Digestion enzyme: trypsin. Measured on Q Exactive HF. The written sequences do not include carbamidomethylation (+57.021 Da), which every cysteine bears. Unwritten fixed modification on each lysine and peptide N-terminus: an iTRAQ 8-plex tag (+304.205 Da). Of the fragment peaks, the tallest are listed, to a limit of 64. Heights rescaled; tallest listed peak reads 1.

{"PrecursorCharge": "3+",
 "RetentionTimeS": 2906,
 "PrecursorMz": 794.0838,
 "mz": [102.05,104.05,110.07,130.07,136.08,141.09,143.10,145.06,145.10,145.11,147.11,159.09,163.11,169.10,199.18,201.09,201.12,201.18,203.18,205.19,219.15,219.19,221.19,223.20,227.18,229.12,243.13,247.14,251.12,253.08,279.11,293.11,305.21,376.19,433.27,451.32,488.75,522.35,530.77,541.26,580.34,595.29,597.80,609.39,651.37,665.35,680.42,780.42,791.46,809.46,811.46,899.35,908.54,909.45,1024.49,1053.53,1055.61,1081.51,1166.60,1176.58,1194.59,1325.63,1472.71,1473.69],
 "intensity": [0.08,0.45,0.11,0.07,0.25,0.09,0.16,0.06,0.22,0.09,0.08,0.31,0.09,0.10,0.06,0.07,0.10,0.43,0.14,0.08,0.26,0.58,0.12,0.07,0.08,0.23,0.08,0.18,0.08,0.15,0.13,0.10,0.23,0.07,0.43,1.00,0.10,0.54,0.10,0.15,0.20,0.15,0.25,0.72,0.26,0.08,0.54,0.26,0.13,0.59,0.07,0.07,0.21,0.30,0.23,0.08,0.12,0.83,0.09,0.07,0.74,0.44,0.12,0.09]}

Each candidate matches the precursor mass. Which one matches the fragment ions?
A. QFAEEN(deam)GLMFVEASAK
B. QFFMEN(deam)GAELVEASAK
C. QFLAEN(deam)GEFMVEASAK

Choice A (QFAEEN(deam)GLMFVEASAK).

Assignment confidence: secure
Annotation: y(1) = 451.32, y(2) = 522.35, y(3) = 609.39, y(4) = 680.42, y(5) = 809.46, y(6) = 908.54, y(7) = 1055.61, b(1) = 433.27, b(2) = 580.34, b(3) = 651.37, b(4) = 780.42, b(5) = 909.45, b(6) = 1024.49, b(7) = 1081.51, b(8) = 1194.59, b(9) = 1325.63, b(10) = 1472.71, y(5)-H2O = 791.46, b(8)-H2O = 1176.58, a(8) = 1166.60, int AE = 201.09, int VE-CO = 201.12, int FV-CO = 219.15, int VE = 229.12, int FV = 247.14, int MF-CO = 251.12, int MF = 279.11, int FVE = 376.19, imm. E = 102.05, imm. M = 104.05